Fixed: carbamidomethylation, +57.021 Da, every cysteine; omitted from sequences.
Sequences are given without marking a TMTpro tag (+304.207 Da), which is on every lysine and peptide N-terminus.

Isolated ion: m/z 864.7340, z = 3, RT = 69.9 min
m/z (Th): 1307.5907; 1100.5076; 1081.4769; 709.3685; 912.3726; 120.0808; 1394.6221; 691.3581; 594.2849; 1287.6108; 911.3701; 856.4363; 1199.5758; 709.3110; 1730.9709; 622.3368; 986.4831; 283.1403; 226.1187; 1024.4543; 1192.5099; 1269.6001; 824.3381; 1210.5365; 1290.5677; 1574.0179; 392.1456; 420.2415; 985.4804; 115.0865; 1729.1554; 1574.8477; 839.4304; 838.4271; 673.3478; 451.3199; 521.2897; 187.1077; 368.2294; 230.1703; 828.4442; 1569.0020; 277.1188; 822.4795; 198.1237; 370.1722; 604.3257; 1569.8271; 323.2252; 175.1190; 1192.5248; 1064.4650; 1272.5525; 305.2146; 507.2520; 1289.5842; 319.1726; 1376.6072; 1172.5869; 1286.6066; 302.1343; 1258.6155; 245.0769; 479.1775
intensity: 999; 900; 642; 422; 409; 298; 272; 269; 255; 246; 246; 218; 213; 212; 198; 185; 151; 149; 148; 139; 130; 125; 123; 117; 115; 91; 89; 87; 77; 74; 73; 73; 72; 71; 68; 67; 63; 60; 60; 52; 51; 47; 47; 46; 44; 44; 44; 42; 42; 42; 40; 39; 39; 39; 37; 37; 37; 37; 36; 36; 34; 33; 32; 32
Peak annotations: y1 +R 175.1190, y3 +GS 319.1726, y5 +ST 507.2520, y6 +S 594.2849, y7 +D 709.3110, y8 +D 824.3381, y9 +S 911.3701, y10 +I 1024.4543, y11 +G 1081.4769, b1 +D 420.2415, b2 +T 521.2897, b3 +T 622.3368, b4 +S 709.3685, b5 +F 856.4363, b6 +E 985.4804, b7 +D 1100.5076, b8 +V 1199.5758, b9 +S 1286.6066, y12-NH3 1192.5099, b3-H2O 604.3257, b4-H2O 691.3581, b5-H2O 838.4271, a5 828.4442, a9 1258.6155, internal-VS 187.1077, internal-PQ-CO 198.1237, internal-PQ 226.1187, internal-ED 245.0769, internal-FE 277.1188, internal-PQG 283.1403, internal-DVS 302.1343, internal-SPQG 370.1722, internal-FED 392.1456, internal-SFED 479.1775, imm F 120.0808, intact tag 305.2146, b5-H2O isotope 839.4304
Candidate sequences: {"DTTSFEDVSPQGISDDSSTGSR": "99%"}
Mods: only the fixed ones | Share of listed intensity explained: 61% | Protein's organism: Rattus norvegicus | Neutral mass: 2591.180 Da

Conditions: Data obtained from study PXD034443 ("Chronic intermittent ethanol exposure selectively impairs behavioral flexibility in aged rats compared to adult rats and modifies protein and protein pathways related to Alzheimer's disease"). Sample source (organism): Rattus norvegicus. Conditions of this sample: material: hippocampus; time: young adult (8 weeks old at start); tmt mix: ethanol gavage and water gavage rats; fraction: 5. Peptides were produced with trypsin as the protease. Acquisition was done on Q Exactive HF.